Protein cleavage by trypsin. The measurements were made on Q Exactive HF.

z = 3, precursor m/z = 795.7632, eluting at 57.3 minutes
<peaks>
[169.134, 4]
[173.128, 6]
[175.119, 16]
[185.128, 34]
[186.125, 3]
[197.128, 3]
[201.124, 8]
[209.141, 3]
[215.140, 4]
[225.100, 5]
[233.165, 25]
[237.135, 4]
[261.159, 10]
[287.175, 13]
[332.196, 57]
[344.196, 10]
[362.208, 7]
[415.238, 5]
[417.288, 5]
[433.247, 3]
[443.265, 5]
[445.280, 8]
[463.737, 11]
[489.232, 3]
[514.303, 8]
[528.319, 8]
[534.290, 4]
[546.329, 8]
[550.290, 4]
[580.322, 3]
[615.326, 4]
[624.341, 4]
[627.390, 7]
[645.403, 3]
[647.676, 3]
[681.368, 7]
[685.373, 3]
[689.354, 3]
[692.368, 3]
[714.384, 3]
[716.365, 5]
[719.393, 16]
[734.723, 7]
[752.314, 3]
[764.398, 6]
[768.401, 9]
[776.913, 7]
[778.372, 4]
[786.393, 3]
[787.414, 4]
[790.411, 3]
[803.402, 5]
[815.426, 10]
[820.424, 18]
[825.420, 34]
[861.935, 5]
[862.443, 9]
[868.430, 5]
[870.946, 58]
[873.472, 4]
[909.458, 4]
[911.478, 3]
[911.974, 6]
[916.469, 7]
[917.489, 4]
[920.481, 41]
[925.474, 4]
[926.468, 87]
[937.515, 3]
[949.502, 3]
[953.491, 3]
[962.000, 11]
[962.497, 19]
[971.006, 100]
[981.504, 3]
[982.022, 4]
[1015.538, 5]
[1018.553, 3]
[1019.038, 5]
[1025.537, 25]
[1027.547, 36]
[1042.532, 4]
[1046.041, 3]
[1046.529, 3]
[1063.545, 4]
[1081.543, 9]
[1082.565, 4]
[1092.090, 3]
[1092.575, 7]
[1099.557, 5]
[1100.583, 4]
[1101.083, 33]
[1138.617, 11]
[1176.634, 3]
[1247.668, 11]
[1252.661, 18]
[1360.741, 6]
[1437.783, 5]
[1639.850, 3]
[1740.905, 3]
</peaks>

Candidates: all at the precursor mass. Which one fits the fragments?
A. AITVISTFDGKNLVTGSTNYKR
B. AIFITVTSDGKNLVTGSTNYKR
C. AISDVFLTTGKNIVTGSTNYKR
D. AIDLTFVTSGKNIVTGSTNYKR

B, that is, AIFITVTSDGKNLVTGSTNYKR.

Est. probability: 99%
Peak labels: 173.13 int. TV-CO; 175.12 y1; 185.13 b2; 186.13 int. GK; 197.13 int. IT-H2O; 201.12 int. TV; 215.14 int. IT; 233.17 int. IF-CO; 261.16 int. IF; 332.20 b3; 344.20 int. FIT-H2O; 362.21 int. FIT; 417.29 a4; 445.28 b4; 463.74 y8++; 528.32 b5-H2O; 546.33 b5; 580.32 y4; 615.33 b12-H2O++; 624.34 b12++; 627.39 b6-H2O; 645.40 b6; 681.37 y5; 719.39 y13++; 768.40 y6; 776.91 y14++; 820.42 y15++; 825.42 y7; 861.94 y16-H2O++; 862.44 y16-H2O++ isotope; 870.95 y16++; 911.48 y17-H2O++; 911.97 y17-NH3++; 920.48 y17++; 926.47 y8; 962.00 y18-H2O++; 962.50 y18-NH3++; 971.01 y18++; 1019.04 y19-NH3++; 1025.54 y9; 1027.55 y19++; 1092.58 y20-NH3++; 1101.08 y20++; 1138.62 y10; 1247.67 b12; 1252.66 y11; 1360.74 b13; 1437.78 y13; 1639.85 y15